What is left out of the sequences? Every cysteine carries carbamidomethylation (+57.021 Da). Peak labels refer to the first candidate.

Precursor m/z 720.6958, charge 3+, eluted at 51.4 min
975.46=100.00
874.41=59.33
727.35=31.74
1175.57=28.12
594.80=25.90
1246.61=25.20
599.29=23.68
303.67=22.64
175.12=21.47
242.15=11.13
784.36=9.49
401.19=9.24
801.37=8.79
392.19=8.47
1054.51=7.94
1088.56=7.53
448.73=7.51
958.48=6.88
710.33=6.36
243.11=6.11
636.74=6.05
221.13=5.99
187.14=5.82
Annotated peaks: 175.12 [y_1 +R], 599.29 [y_4 +NYF], 727.35 [y_5 +Q], 874.41 [y_6 +F], 975.46 [y_7 +T], 1175.57 [y_9 +SI], 1246.61 [y_10 +A], 242.15 [b_2 +IQ], 801.37 [b_7], 710.33 [y_5-NH3], 1054.51 [b_10-H2O], 243.11 [internal NQ]
Ranking: {"IQSENQTLASITFQNYFR": 0.99}
Mods: none | Chemical formula: C96H146N26O31 | Monoisotopic mass: 2159.0647 Da | Precursor error: +0.4 ppm | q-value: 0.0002 | Observed mass: 2159.066 Da | Order not shown by the fragments: I1-Q2, S3-T7, S10-I11, N15-F17

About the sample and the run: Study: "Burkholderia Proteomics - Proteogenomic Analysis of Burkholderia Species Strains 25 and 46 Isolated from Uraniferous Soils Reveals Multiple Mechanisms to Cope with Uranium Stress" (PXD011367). Organism(s): Burkholderia sp. H5.7(2011). Sample details: strain: SRS-46; genome: SAMN08567954; material: cells; treatment: uranyl nitrate; dose: 1000 µM uranium; time: 1 day; medium: 4 M medium with 0.04% yeast extract. The digest was prepared with trypsin. MS instrument: Q Exactive.